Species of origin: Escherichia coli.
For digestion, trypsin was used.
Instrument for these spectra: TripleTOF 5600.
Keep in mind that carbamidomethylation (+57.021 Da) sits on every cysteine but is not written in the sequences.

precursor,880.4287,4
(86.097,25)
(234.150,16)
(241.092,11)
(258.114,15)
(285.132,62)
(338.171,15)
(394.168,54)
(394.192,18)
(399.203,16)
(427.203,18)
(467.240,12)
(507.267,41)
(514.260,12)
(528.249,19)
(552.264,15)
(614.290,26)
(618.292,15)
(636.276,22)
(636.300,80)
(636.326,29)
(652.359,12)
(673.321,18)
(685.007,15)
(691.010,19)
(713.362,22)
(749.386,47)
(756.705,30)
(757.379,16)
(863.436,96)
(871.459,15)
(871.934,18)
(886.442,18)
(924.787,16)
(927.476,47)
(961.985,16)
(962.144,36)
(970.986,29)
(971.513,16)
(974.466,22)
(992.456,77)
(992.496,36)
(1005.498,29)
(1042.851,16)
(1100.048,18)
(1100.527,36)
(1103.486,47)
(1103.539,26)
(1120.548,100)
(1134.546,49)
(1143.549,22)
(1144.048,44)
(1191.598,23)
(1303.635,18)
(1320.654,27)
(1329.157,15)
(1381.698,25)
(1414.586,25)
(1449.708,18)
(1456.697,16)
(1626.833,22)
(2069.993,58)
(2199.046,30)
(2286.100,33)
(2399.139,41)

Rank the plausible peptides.
  HFAATGKPLFSSHMIDLSEESLQENIEICSK (very high)

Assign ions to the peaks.
394.168 -> y3, 507.267 -> y4, 636.300 -> y5, 749.386 -> y6, 863.436 -> y7, 992.456 -> y8, 1120.548 -> y9, 1320.654 -> y11, 1449.708 -> y12, 285.132 -> b2, 427.203 -> b4, 528.249 -> b5, 713.362 -> b7, 1381.698 -> b13, 927.476 -> b17++, 970.986 -> b18++, 2069.993 -> b19, 2199.046 -> b20, 1100.048 -> b20++, 2286.100 -> b21, 1143.549 -> b21++, 2399.139 -> b22, 618.292 -> y5-H2O, 974.466 -> y8-H2O, 1103.486 -> y9-NH3, 552.264 -> y9-NH3++, 1303.635 -> y11-NH3, 961.985 -> b18-H2O++, 1134.546 -> b21-H2O++, 1191.598 -> b22-NH3++, 86.097 -> imm(L/I), 1144.048 -> b21++ iso1